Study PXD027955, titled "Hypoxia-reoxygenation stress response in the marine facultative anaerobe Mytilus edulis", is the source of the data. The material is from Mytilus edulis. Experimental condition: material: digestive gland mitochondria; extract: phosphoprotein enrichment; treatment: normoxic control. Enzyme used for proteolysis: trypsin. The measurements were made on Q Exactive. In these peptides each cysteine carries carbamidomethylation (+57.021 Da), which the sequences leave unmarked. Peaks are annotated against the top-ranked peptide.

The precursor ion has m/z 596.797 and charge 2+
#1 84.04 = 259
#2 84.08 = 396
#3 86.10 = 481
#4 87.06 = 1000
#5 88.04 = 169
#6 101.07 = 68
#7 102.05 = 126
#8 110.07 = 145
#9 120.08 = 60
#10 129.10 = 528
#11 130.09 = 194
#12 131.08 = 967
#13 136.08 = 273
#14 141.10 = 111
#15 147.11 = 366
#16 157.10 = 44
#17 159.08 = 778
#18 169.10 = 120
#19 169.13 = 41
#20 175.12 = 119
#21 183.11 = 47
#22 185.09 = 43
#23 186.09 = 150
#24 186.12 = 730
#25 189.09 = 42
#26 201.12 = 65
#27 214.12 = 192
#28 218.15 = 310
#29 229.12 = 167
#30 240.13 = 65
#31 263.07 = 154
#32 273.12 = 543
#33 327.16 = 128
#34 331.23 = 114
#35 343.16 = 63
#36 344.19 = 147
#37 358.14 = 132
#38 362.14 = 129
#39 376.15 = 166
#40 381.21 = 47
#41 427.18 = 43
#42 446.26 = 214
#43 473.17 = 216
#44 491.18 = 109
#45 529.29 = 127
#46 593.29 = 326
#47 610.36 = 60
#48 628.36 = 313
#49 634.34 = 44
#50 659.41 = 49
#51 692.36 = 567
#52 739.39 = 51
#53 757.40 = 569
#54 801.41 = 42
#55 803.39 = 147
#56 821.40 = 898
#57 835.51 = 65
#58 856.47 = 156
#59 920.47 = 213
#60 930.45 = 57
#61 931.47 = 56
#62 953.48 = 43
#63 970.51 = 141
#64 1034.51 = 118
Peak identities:
147.11 → y1
218.15 → y2
331.23 → y3
446.26 → y4
593.29 → y5
692.36 → y6
821.40 → y7
920.47 → y8
1034.51 → y9
159.08 → b2
273.12 → b3
129.10 → y1-H2O
130.09 → y1-NH3
201.12 → y2-NH3
529.29 → y5-CH4SO
628.36 → y6-CH4SO
757.40 → y7-CH4SO
803.39 → y7-H2O
970.51 → y9-CH4SO
131.08 → a2
186.09 → int AN
186.12 → int NV-CO
214.12 → int NV
229.12 → int VE
263.07 → int M[Oxidation]D
343.16 → int NVE
358.14 → int EVM[Oxidation]-H2O
362.14 → int VM[Oxidation]D
376.15 → int EVM[Oxidation]
491.18 → int EVM[Oxidation]D
84.04 → immonium E-H2O
84.08 → immonium K-NH3
86.10 → immonium L/I
87.06 → immonium N
88.04 → immonium D
102.05 → immonium E
Interpretation: SANVEVM[Oxidation]DIAK
Chance of being right: 0.99
Also possible: n/a
Theoretical neutral mass: 1191.5805 Da
Matched intensity: 83%
Bonds covered: 9 of 10
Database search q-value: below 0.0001
Taxon: Mytilus edulis
Neutral mass: 1191.579 Da
Stretches of unproven order: S1-A2